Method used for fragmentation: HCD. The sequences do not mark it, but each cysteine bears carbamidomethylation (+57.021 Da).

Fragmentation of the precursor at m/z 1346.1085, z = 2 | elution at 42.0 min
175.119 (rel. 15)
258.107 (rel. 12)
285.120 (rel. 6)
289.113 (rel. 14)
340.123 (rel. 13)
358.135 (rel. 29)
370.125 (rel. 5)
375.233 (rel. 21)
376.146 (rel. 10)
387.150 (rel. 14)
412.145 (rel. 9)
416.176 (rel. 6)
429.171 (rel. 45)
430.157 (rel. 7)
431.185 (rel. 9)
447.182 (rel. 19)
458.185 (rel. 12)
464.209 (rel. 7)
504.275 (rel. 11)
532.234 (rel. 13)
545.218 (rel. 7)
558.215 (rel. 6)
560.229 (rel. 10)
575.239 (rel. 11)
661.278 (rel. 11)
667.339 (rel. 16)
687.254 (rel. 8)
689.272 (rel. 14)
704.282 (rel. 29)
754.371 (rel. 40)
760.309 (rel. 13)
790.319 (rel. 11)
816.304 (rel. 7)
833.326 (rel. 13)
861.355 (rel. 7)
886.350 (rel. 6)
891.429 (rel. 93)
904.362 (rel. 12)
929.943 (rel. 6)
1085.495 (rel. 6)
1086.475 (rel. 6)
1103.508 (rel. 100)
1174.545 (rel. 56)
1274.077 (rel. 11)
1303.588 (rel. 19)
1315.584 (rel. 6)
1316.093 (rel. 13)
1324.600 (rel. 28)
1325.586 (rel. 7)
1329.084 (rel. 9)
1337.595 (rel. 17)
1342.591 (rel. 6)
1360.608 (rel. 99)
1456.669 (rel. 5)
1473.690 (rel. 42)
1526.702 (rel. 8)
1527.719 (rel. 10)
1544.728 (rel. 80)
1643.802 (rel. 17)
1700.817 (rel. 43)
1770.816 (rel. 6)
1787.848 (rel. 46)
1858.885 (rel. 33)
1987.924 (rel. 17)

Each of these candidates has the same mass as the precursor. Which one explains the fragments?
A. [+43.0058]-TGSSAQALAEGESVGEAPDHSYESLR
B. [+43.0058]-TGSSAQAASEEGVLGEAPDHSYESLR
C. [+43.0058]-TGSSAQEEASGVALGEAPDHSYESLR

Option C, [+43.0058]-TGSSAQEEASGVALGEAPDHSYESLR. Tally of matched b and y ions: 15 for A, 16 for B and 26 for C.

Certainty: 0.99
Fragment annotation:
y1 175.12
internal-QE 258.11
b3 289.11
internal-DHS 340.12
b4-H2O 358.14
y3 375.23
b4 376.15
internal-QEE 387.15
internal-SAQE 416.18
b5-H2O 429.17
b5 447.18
internal-AQEE 458.19
y4 504.28
b6-NH3 558.22
b6 575.24
y5 667.34
b7-NH3 687.25
b7 704.28
y6 754.37
b8-NH3 816.30
b8 833.33
b9-H2O 886.35
y7 891.43
b9 904.36
y18^2 929.94
y9-H2O 1085.50
y9-NH3 1086.48
y9 1103.51
y10 1174.55
y25^2 1274.08
y11 1303.59
parent-NH3^2 1337.60
y12-H2O 1342.59
y12 1360.61
y13-NH3 1456.67
y13 1473.69
y14 1544.73
y15 1643.80
y16 1700.82
y17-NH3 1770.82
y17 1787.85
y18 1858.89
y19 1987.92